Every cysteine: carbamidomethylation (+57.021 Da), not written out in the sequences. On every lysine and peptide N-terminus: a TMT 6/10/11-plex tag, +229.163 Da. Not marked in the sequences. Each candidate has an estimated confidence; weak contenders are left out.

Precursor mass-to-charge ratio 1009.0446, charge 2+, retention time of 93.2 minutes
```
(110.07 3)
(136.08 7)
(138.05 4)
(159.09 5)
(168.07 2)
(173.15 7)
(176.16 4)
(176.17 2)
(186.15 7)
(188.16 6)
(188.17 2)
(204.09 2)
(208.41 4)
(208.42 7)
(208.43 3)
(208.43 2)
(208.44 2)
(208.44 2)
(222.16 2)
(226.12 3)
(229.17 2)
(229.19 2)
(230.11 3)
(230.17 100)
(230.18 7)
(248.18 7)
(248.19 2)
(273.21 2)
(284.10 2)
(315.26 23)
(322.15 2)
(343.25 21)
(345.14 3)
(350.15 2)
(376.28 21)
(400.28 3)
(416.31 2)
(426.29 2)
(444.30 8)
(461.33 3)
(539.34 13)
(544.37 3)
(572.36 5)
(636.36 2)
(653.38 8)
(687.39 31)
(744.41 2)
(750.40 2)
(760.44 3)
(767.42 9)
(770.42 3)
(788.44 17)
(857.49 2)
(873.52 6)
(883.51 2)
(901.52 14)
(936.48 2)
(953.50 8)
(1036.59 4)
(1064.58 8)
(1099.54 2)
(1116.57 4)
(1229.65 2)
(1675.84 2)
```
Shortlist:
#1 ITQDTLYWNNYK: firm, 99%
Mods: only the fixed ones | Chemical formula: C88[13C]8H143N19[15N]2O26 | Calculated monoisotopic mass: 2016.0722 Da | Error: +1.2 ppm | Matched intensity: 78% | Cleavages seen: 11 of 11 | From protein: U3 small nucleolar RNA-associated protein 15 homolog (UTP15, Q8TED0) | Location: 19-30 | Species: Homo sapiens | Precursor neutral mass: 2016.075 Da | Order taken from the database: none
Fragment ions: 136.08 imm. Y, 159.09 imm. W, 230.11 internal TQ, 230.17 tag ion, 315.26 a1, 322.15 internal YW-28, 343.25 b1, 345.14 internal TQD, 350.15 internal YW, 376.28 y1, 416.31 a2, 426.29 b2-18, 444.30 b2, 539.34 y2, 544.37 a3, 572.36 b3, 636.36 y3-17, 653.38 y3, 687.39 b4, 750.40 y4-17, 760.44 a5, 767.42 y4, 770.42 b5-18, 788.44 b5, 873.52 a6, 883.51 b6-18, 901.52 b6, 936.48 y5-17, 953.50 y5, 1036.59 a7, 1064.58 b7, 1099.54 y6-17, 1116.57 y6, 1229.65 y7

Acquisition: Sample: Homo sapiens. The sample: run type: fraction series; material: cells; fraction: 6. The digestion used trypsin. The fragmentation method was HCD, and the measurements were made on Q Exactive HF.